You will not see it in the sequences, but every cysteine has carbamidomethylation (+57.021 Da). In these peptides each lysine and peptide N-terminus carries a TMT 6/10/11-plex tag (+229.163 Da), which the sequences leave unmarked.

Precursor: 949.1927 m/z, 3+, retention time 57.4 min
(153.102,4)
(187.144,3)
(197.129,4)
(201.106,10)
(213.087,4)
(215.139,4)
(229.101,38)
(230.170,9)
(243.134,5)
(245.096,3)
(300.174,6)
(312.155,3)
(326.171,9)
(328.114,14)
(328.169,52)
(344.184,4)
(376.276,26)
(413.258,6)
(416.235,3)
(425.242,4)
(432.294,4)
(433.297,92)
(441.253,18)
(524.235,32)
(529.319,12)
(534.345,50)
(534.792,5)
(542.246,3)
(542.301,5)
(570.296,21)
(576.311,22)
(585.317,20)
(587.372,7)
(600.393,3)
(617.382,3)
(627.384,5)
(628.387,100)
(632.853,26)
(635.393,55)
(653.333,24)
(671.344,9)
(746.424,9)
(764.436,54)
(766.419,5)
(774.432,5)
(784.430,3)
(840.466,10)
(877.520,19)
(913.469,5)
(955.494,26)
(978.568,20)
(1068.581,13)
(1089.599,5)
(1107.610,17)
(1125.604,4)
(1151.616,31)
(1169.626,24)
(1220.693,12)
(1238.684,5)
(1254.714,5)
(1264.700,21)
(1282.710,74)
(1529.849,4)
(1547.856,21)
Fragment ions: 187.144 -> int. IT-CO | 197.129 -> int. VP | 213.087 -> int. PD | 215.139 -> int. IT | 230.170 -> cleaved tag | 243.134 -> int. EL | 245.096 -> int. PM(ox) | 312.155 -> int. VPD | 326.171 -> int. LET-H2O | 328.114 -> int. PDD | 344.184 -> int. LET | 376.276 -> y1 | 416.235 -> b2 | 425.242 -> int. LVPD | 433.297 -> y2 | 529.319 -> b3 | 534.345 -> y3 | 542.246 -> int. PDDIT | 600.393 -> a4 | 617.382 -> y4-H2O | 628.387 -> b4 | 635.393 -> y4 | 746.424 -> y5-H2O | 764.436 -> y5 | 840.466 -> b6 | 877.520 -> y6 | 955.494 -> b7 | 978.568 -> y7 | 1068.581 -> b8 | 1089.599 -> y8-H2O | 1107.610 -> y8 | 1151.616 -> b9-H2O | 1169.626 -> b9 | 1220.693 -> y9 | 1254.714 -> a10 | 1264.700 -> b10-H2O | 1282.710 -> b10
Match: GELVPDDITIPM(ox)VLETLETTGK
Confidence: 0.99
Could also be: -
Modified residues: oxidation on M12; Chemical formula: C120[13C]8H215N25[15N]2O42S; Intensity explained: 67%; Bonds covered: 17 of 21; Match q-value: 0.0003; Source protein: Adenylate kinase (adk, A0A6P1ZIH6); Neutral mass: 2844.556 Da

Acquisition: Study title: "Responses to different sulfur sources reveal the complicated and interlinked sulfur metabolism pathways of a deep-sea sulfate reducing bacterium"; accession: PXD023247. Organism(s): Oceanidesulfovibrio marinus. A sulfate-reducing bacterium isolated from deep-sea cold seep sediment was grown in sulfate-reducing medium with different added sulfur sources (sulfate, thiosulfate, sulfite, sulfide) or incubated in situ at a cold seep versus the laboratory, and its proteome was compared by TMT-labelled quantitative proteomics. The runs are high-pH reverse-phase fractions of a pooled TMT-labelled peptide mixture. Conditions of this sample: run type: fraction series; strain: CS1; material: cells. Proteins were subjected to digestion with trypsin. Which instrument and fragmentation? Q Exactive Plus and HCD.